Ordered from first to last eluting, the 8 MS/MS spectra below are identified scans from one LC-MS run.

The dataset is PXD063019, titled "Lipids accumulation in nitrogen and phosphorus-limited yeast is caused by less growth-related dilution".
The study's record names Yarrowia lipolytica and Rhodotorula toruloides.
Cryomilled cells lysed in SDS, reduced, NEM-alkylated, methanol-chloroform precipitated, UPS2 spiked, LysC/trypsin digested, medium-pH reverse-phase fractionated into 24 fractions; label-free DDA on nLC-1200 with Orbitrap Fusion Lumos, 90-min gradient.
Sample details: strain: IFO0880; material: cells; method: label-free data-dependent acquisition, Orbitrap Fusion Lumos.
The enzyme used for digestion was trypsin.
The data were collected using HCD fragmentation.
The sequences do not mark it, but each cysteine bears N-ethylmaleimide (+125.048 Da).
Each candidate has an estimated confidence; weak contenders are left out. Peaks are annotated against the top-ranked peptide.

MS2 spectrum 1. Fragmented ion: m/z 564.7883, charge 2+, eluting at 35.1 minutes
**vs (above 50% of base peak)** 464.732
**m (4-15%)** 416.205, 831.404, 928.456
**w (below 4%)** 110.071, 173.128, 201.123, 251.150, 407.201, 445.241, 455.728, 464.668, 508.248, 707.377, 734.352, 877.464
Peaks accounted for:
445.241: y5
734.352: y8
831.404: y9
416.205: y9(2+)
928.456: y10
464.732: y10(2+)
508.248: y11(2+)
201.123: b2
407.201: y9-H2O(2+)
455.728: y10-H2O(2+)
173.128: a2
Best match: LSPPGTMPGGSK
Confidence: 0.90
Mods: none; Chemical formula: C48H81N13O16S; Measured neutral mass: 1127.562 Da

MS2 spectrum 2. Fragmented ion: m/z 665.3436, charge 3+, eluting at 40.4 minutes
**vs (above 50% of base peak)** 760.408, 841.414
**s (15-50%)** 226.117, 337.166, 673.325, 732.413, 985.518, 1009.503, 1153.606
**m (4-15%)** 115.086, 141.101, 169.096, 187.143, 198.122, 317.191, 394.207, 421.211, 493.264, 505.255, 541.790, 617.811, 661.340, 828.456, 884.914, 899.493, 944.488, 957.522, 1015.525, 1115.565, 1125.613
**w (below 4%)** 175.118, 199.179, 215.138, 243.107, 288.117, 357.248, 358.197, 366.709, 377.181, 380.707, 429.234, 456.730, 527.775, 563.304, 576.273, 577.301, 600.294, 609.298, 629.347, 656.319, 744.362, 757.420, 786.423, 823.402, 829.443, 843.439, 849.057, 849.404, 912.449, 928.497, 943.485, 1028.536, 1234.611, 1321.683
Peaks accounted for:
175.118: y1
317.191: y3
576.273: y6
673.325: y7
337.166: y7(2+)
744.362: y8
841.414: y9
421.211: y9(2+)
912.449: y10
456.730: y10(2+)
1009.503: y11
505.255: y11(2+)
1234.611: y13
617.811: y13(2+)
661.340: b6
760.408: b7
380.707: b7(2+)
429.234: b8(2+)
985.518: b9
493.264: b9(2+)
541.790: b10(2+)
1153.606: b11
823.402: y9-H2O
609.298: y13-NH3(2+)
732.413: a7
957.522: a9
1125.613: a11
141.101: internal-PA-CO
169.096: internal-PA
198.122: internal-PQ-CO
226.117: internal-PQ
394.207: internal-PQPA
Best match: SRFVNGVPQPAPAPGSDAAR
Confidence: 0.99
Mods: none; Chemical formula: C86H136N28O27; Measured neutral mass: 1993.009 Da
Likely interfering peptide: TLSEAAQSANPIK, charge 2, m/z 665.35; its peaks: b2 215.138, y3 357.248, y7 757.420, y8 828.456, y9 899.493, y10 1028.536, y11 1115.565

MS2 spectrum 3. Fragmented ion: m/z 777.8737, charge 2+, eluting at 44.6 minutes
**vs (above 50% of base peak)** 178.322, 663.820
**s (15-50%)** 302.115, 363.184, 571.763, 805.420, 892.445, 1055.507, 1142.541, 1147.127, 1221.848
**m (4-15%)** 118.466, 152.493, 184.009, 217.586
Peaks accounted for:
805.420: y6
892.445: y7
1055.507: y8
1142.541: y9
571.763: y9(2+)
663.820: y11(2+)
Best match: LDPSSYSPEEFRK
Confidence: 0.90
Mods: none; Chemical formula: C69H103N17O24; Measured neutral mass: 1553.733 Da

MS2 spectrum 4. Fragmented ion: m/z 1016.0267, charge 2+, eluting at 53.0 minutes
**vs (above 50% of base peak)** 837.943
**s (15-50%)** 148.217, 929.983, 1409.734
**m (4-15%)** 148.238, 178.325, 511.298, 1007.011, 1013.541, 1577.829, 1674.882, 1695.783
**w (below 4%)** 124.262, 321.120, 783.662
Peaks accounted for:
511.298: y5
1013.541: y11
1409.734: y15
1577.829: y17
1674.882: y18
837.943: y18(2+)
929.983: y20(2+)
Best match: ATPSPPAPALDASAATTPAAPR
Confidence: 0.90
Mods: none; Chemical formula: C88H143N25O30; Measured neutral mass: 2030.039 Da

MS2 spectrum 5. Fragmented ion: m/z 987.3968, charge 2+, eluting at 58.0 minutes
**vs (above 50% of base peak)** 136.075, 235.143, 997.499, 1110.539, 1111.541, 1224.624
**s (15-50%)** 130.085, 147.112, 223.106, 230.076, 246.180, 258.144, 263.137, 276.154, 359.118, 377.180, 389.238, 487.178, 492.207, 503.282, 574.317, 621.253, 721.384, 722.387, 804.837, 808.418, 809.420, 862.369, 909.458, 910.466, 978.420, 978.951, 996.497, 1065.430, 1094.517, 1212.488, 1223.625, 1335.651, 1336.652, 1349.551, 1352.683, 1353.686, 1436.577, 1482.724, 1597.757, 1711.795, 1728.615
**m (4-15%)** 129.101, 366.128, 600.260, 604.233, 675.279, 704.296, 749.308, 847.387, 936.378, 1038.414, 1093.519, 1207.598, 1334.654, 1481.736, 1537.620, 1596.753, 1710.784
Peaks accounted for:
147.112: y1
246.180: y2
704.296: y5
936.378: y7
1065.430: y8
1212.488: y9
1349.551: y10
675.279: y10(2+)
1436.577: y11
1537.620: y12
804.837: y13(2+)
366.128: b3
1038.414: b9
1728.615: b14
129.101: y1-H2O
130.085: y1-NH3
223.106: a2
136.075: imm Y
Best match: SYDATSHFETMCDDVK
Confidence: 0.99
Mods: only the fixed ones; Chemical formula: C83H120N20O32S2; Measured neutral mass: 1972.779 Da
Likely interfering peptide: YVNDEQLNSTSFANLEK, charge 2, m/z 986.47; its peaks: b2 263.137, y2 276.154, b3 377.180, y3 389.238, b4 492.207, y4 503.282, y5 574.317, b5 621.253, y6 721.384, b6 749.308, y7 808.418, y9 996.497, y10 1110.539, y11 1223.625

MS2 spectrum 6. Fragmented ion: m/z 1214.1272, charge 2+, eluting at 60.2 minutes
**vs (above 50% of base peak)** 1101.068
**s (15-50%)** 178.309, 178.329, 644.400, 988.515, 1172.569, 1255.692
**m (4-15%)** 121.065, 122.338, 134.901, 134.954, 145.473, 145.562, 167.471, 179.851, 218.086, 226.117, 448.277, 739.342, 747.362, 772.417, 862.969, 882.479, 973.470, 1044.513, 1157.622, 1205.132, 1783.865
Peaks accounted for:
448.277: y4
644.400: y6
1255.692: y12
882.479: y17(2+)
988.515: y19(2+)
1101.068: y21(2+)
973.470: b9
1044.513: b10
1172.569: b11
1783.865: b17
747.362: b7-H2O
1205.132: parent-H2O(2+)
226.117: internal-PQ
Best match: (+42.01)-AIPQPDTHAAQPVQSAEPVLTSK
Confidence: 0.90
Mods: acetylation on the N-terminus; Chemical formula: C106H171N29O36; Measured neutral mass: 2426.240 Da

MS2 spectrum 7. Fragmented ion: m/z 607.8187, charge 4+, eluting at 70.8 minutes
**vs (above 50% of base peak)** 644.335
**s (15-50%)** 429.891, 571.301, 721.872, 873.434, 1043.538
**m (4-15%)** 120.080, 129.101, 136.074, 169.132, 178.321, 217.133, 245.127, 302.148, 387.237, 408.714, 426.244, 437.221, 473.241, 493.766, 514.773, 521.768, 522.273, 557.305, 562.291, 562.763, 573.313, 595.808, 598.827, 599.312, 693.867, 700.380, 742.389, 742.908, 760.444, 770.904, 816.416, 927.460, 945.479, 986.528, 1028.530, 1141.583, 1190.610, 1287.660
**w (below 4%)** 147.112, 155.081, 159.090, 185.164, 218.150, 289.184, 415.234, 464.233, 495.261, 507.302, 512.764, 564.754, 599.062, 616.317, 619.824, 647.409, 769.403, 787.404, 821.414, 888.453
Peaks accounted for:
147.112: y1
218.150: y2
289.184: y3
426.244: y4
573.313: y5
816.416: y7
408.714: y7(2+)
873.434: y8
437.221: y8(2+)
986.528: y9
493.766: y9(2+)
1043.538: y10
522.273: y10(2+)
1190.610: y11
595.808: y11(2+)
1287.660: y12
644.335: y12(2+)
429.891: y12(3+)
693.867: y13(2+)
742.389: y14(2+)
495.261: y14(3+)
770.904: y15(2+)
700.380: b6
787.404: b7
888.453: b8
945.479: b9
473.241: b9(2+)
521.768: b10(2+)
1141.583: b11
571.301: b11(2+)
619.824: b12(2+)
721.872: b14(2+)
129.101: y1-H2O
769.403: b7-H2O
927.460: b9-H2O
464.233: b9-H2O(2+)
512.764: b10-H2O(2+)
562.291: b11-H2O(2+)
155.081: internal-GP
217.133: internal-PF-CO
245.127: internal-PF
302.148: internal-PFG
415.234: internal-PFGI
120.080: imm F
136.074: imm Y
159.090: imm W
Best match: SKHYLASTGPVPFGIGGWFHAAK
Confidence: 0.99
Mods: none; Chemical formula: C116H166N30O28; Measured neutral mass: 2427.246 Da

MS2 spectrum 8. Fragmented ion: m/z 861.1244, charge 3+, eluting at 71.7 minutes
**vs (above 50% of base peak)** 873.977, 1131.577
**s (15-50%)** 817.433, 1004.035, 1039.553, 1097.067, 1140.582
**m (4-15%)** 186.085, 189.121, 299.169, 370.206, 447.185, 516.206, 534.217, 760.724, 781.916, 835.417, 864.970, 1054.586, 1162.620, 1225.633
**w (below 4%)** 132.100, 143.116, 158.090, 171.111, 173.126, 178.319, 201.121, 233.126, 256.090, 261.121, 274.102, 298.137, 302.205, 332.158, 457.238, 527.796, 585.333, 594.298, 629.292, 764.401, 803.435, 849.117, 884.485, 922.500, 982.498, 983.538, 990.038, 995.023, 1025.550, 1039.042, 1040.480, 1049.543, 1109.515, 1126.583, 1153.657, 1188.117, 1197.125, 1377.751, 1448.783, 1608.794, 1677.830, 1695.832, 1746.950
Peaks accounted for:
132.100: y1
189.121: y2
302.205: y3
835.417: y8
764.401: y15(2+)
186.085: b2
299.169: b3
370.206: b4
457.238: b5
585.333: b6
884.485: b9
983.538: b10
1054.586: b11
527.796: b11(2+)
1153.657: b12
781.916: b16(2+)
817.433: b17(2+)
1746.950: b18
873.977: b18(2+)
922.500: b19(2+)
1004.035: b20(2+)
1039.553: b21(2+)
1097.067: b22(2+)
1140.582: b23(2+)
1197.125: b24(2+)
1225.633: b25(2+)
171.111: y2-H2O
864.970: b18-H2O(2+)
995.023: b20-H2O(2+)
1131.577: b23-H2O(2+)
1188.117: b24-H2O(2+)
158.090: a2
173.126: internal-TV-CO
201.121: internal-TV
233.126: internal-PY-CO
256.090: internal-ADS-H2O
261.121: internal-PY
274.102: internal-ADS
332.158: internal-PYA
447.185: internal-PYAD
534.217: internal-PYADS
Best match: NALASKPTTVAVGNTHALPYADSLGL
Confidence: 0.99
Mods: none; Chemical formula: C114H185N31O37; Measured neutral mass: 2580.351 Da